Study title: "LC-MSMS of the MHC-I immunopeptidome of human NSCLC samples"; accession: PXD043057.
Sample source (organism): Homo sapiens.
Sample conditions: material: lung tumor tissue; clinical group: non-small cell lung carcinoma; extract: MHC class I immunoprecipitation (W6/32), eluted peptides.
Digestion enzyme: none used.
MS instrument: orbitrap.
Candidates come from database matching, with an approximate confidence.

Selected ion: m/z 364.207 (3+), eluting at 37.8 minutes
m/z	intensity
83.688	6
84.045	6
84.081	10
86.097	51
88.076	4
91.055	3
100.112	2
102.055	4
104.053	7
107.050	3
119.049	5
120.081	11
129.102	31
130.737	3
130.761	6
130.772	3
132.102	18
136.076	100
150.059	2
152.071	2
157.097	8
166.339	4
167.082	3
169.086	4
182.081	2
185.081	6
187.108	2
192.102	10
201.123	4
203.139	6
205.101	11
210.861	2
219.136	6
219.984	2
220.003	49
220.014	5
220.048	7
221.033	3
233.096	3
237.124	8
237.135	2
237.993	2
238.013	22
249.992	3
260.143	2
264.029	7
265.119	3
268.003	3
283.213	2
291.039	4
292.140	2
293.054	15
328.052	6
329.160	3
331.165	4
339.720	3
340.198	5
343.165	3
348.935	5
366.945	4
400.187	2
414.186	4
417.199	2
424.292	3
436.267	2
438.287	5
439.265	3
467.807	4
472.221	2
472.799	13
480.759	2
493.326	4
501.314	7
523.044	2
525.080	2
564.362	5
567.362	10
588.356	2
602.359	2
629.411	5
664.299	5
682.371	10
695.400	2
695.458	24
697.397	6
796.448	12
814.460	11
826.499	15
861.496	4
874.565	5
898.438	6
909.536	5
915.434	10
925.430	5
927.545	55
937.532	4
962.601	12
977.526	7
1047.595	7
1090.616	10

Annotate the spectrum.
84.08 (immonium K-NH3); 86.10 (immonium L/I); 104.05 (immonium M); 132.10 (y_1+); 136.08 (immonium Y); 203.14 (y_2+); 237.12 (a_2+); 265.12 (b_2+); 339.72 (y_6-NH3++); 340.20 (y_3+); 436.27 (int(KVHA)); 439.27 (y_4+); 493.33 (int(KKVH)); 567.36 (y_5+); 695.46 (y_6+); 826.50 (y_7+); 909.54 (y_8-H2O+); 927.55 (y_8+); 1090.62 (p+)

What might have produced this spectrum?
#1 YTMKKVHAL	very high

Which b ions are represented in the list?
b2.

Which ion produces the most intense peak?
It is immonium Y at m/z 136.076: the immonium ion of tyrosine.